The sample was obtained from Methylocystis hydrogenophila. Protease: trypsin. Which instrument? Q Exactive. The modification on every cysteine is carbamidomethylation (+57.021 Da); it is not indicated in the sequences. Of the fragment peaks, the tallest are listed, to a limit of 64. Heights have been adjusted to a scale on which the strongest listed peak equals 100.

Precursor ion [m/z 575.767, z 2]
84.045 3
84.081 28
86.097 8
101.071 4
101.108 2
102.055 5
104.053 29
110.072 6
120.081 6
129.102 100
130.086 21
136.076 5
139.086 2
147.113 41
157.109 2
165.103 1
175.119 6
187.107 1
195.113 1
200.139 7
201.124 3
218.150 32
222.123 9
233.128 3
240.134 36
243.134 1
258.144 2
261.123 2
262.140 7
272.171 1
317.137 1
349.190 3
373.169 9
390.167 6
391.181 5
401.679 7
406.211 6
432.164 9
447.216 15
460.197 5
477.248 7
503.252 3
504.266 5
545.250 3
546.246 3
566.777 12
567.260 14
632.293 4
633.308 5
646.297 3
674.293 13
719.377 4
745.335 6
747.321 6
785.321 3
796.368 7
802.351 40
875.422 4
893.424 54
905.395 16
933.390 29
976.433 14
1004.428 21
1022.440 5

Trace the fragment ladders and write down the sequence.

The precursor ion (m/z 575.767, charge 2+) has a neutral mass of 1149.519 Da.

y ions, from the C-terminus, starting at water plus a proton (19.018):
y1 147.113: +128.095 = K
y2 218.150: +71.037 = A
y3 349.190: +131.040 = M
y4 406.211: +57.021 = G
y5 477.248: +71.037 = A
y7 719.377: +242.129 = maybe E + L/I, or K + N; order not shown
Delta (MH+ - last y): 431.15 = a stretch that the mass alone does not identify

Series: b; read from: N-terminus; start: a proton (1.007):
b2 317.137: +316.130 = maybe C(+57.02) + R; order not shown
b3 432.164: +115.027 = D
b4 545.250: +113.086 = L/I
b5 674.293: +129.043 = E
b6 745.335: +71.042 = A
b7 802.351: +57.016 = G
b8 933.390: +131.039 = M
b9 1004.428: +71.038 = A
MH+ minus water minus the last b ion: 128.09 = K

Combined: {316.130}DLEAGMAK. These steps give only the mass of each gap. Each L may be isoleucine.

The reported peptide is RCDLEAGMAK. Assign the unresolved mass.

316.130: RC[+57.0215], 316.132 by calculation
Its calculated mass is 1149.527 Da, and the precursor gives 1149.519.

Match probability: 90%
Annotation:
- 84.05: Imm-E-H2O
- 84.08: Imm-K-NH3
- 86.10: Imm-L/I
- 101.11: Imm-K
- 102.06: Imm-E
- 104.05: Imm-M
- 129.10: y_1-H2O
- 130.09: y_1-NH3
- 147.11: y_1
- 200.14: y_2-H2O
- 201.12: y_2-NH3
- 218.15: y_2
- 243.13: LE internal
- 317.14: b_2
- 349.19: y_3
- 373.17: b_6(2+)
- 401.68: b_7(2+)
- 406.21: y_4
- 432.16: b_3
- 477.25: y_5
- 545.25: b_4
- 567.26: prec-NH3(2+)
- 646.30: a_5
- 674.29: b_5
- 719.38: y_7
- 745.34: b_6
- 785.32: b_7-NH3
- 802.35: b_7
- 905.40: a_8
- 933.39: b_8
- 976.43: a_9
- 1004.43: b_9